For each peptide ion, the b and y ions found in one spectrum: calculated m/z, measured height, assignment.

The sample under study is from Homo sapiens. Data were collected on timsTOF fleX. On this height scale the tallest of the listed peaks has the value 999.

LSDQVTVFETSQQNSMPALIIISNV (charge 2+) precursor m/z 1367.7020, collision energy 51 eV
432.2453/241 <y4>
743.3934/999 <b7>
890.4618/110 <b8>
939.5873/241 <y9>
1019.5044/428 <b9>
1070.6278/110 <y10>
1335.6427/274 <b12>

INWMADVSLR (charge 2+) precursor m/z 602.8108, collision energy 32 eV
474.3035/597 <y4>
545.2541/402 <b4>
791.4080/434 <y7>
977.4873/999 <y8>
1091.5303/141 <y9>

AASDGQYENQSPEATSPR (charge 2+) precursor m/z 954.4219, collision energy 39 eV
844.4159/661 <y8>
936.3694/999 <b9>
972.4745/135 <y9>
1064.4280/405 <b10>
1086.5175/567 <y10>
1151.4600/338 <b11>

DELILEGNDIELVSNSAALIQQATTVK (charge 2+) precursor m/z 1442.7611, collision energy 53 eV
884.4360/468 <b8>
888.5149/765 <y8>
999.4630/425 <b9>
1001.5990/999 <y9>
1072.6361/744 <y10>

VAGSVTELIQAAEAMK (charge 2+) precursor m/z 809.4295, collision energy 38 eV
757.4091/602 <b8>
861.4499/411 <y8>
870.4931/999 <b9>
974.5339/823 <y9>
998.5517/147 <b10>
1103.5765/353 <y10>
1140.6260/823 <b12>
1204.6241/162 <y11>

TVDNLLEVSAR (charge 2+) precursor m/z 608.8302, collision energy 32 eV
561.2991/285 <y5>
787.4672/94 <y7>
884.4724/230 <b8>
901.5101/136 <y8>
1016.5371/999 <y9>
1115.6055/174 <y10>

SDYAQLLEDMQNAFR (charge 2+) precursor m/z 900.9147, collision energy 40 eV
678.3093/346 <b6>
881.3934/154 <y7>
920.4360/666 <b8>
1010.4360/999 <y8>
1123.5200/166 <y9>